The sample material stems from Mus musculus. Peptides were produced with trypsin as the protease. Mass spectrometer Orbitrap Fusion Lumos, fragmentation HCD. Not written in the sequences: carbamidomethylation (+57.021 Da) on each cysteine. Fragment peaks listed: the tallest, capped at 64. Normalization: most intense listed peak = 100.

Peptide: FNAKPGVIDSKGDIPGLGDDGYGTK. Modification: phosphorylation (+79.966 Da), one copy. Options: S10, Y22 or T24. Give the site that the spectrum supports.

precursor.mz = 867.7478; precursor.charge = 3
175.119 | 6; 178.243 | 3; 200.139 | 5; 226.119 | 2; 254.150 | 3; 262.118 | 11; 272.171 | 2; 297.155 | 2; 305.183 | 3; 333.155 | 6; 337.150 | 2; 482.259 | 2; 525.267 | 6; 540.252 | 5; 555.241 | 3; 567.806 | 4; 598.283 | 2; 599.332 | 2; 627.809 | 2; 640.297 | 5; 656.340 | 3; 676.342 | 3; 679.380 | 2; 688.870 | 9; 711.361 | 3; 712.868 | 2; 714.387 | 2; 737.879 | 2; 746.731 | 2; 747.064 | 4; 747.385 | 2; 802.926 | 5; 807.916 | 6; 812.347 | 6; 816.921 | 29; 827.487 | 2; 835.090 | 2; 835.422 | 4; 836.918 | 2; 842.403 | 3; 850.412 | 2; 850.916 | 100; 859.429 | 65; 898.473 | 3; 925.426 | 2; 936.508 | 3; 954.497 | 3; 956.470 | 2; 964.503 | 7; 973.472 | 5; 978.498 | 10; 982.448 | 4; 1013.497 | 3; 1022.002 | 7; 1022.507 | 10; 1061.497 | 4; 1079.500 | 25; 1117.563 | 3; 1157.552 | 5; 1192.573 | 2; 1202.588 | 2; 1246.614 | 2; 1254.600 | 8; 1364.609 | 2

The peptide is FNAKPGVIDS(+79.97)KGDIPGLGDDGYGTK; the site is S10. On the basis of y5 at 525.267, y8 at 812.347 and y11 at 1079.500, the site that fits is S10, not Y22. Ion evidence (y5 at 525.267, y8 at 812.347 and y11 at 1079.500) fits S10, not T24.

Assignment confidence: near certain, 99%
Explained peaks: [(254.150, "internal PGV"), (262.118, "b2"), (305.183, "y3"), (333.155, "b3"), (482.259, "internal PGVID"), (525.267, "y5"), (540.252, "y11^2"), (555.241, "internal PGLGDD"), (640.297, "y6"), (656.340, "b13-98^2"), (712.868, "b14-98^2"), (714.387, "b7"), (812.347, "y8"), (827.487, "b8"), (835.090, "parent-98^3"), (835.422, "parent-98^3 isotope"), (925.426, "y9"), (973.472, "y20-98^2"), (982.448, "y10"), (1022.002, "y21-98^2"), (1022.507, "y21-98^2 isotope"), (1061.497, "y11-18"), (1079.500, "y11"), (1192.573, "y12"), (1364.609, "y14")]